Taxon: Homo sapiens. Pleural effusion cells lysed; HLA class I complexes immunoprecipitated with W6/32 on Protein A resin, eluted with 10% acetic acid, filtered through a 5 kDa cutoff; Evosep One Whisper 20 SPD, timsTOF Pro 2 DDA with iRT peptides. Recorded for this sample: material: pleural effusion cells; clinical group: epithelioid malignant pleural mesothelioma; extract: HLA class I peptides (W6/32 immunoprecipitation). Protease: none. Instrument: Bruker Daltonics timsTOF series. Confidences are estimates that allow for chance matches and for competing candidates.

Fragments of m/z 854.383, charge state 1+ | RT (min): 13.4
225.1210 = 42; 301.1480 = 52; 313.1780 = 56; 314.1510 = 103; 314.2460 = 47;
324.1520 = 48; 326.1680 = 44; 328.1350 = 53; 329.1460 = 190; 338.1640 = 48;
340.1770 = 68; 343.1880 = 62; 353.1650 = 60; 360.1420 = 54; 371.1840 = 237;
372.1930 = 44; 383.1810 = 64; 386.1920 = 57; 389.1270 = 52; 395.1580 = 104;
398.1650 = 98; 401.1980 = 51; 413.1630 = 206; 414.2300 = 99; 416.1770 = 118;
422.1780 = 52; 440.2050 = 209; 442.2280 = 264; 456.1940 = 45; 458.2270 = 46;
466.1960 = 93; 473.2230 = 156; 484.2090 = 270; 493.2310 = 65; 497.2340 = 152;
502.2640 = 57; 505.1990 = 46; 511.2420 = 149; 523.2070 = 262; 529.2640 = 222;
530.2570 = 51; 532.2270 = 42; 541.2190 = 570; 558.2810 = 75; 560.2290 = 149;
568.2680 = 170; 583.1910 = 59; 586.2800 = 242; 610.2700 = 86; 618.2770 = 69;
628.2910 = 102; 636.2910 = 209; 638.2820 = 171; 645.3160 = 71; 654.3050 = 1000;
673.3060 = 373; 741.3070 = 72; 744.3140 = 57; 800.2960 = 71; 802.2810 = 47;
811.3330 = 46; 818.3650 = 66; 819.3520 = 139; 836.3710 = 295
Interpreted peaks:
* 413.16 = y4+
* 484.21 = y5+
* 541.22 = y6+
* 654.31 = y7+
* 371.18 = b4+
* 442.23 = b5+
* 529.26 = b6+
* 586.28 = b7+
* 673.31 = b8+
* 395.16 = y4-H2O+
* 466.20 = y5-H2O+
* 523.21 = y6-H2O+
* 636.29 = y7-H2O+
* 511.24 = b6-H2O+
* 568.27 = b7-H2O+
* 414.23 = a5+
* 558.28 = a7+
* 645.32 = a8+
* 836.37 = p-H2O+
* 372.19 = b4+ isotope
Best candidate: AEIGASGSY (confidence 99%)
Mods: none
Molecular formula: C36H55N9O15
Calculated monoisotopic mass: 853.3818 Da
Explained intensity: 59%
Order not fixed by the main ion series: A1-E2